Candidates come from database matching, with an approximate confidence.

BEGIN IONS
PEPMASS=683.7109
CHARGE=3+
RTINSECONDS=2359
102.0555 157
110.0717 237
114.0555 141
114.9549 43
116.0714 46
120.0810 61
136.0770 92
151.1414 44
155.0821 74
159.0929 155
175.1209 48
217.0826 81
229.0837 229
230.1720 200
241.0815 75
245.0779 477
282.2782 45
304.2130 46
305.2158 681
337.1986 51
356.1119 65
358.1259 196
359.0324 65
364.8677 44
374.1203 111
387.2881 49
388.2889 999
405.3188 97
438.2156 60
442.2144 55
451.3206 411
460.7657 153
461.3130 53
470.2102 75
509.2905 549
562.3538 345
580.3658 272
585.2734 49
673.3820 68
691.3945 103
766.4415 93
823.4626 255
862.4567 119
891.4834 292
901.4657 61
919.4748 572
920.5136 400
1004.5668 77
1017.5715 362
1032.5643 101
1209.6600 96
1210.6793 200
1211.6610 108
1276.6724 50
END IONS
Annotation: 451.3206 y1 +K[TMTpro], 580.3658 y2 +E, 766.4415 y3 +W, 823.4626 y4 +G, 920.5136 y5 +P, 460.7657 y5++, 1017.5715 y6 +P, 509.2905 y6++, 114.0555 b1 +[Acetyl]-A, 229.0837 b2 +D, 358.1259 b3 +E, 919.4748 b5 +EK[TMTpro], 1032.5643 b6 +L, 562.3538 y2-H2O, 901.4657 b5-H2O, 891.4834 a5, 1004.5668 a6, 155.0821 internal PG, 217.0826 internal DE-CO, 245.0779 internal DE, 356.1119 internal DEE-H2O, 374.1203 internal DEE, 438.2156 internal PPGW, 673.3820 internal EEK[TMTpro]-H2O, 691.3945 internal EEK[TMTpro], 102.0555 Imm-E, 159.0929 Imm-W, 305.2158 intact tag
Top hit: [Acetyl]-ADEEK[TMTpro]LPPGWEK[TMTpro] 99%
Modifications: acetylation on the N-terminus, a TMTpro tag on K5 and a TMTpro tag on K12 | Molecular formula: C81[13C]14H147N17[15N]4O28 | Calculated mass: 2048.1076 Da | Precursor mass error: +1.6 ppm | Backbone bonds with an ion: 10 of 11 | Protein: Peptidyl-prolyl cis-trans isomerase NIMA-interacting 1 (Pin1, Q9QUR7) | Organism: Mus musculus | Measured neutral mass: 2048.111 Da

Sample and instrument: organism=Mus musculus. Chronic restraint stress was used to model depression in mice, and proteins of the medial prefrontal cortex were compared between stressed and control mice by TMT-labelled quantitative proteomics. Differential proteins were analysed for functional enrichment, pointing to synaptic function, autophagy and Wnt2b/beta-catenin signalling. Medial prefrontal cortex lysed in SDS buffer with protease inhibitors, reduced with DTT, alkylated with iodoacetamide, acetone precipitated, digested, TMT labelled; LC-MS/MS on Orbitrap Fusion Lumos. The sample: material: medial prefrontal cortex. The proteins underwent trypsin digestion. Source instrument: Orbitrap Fusion Lumos.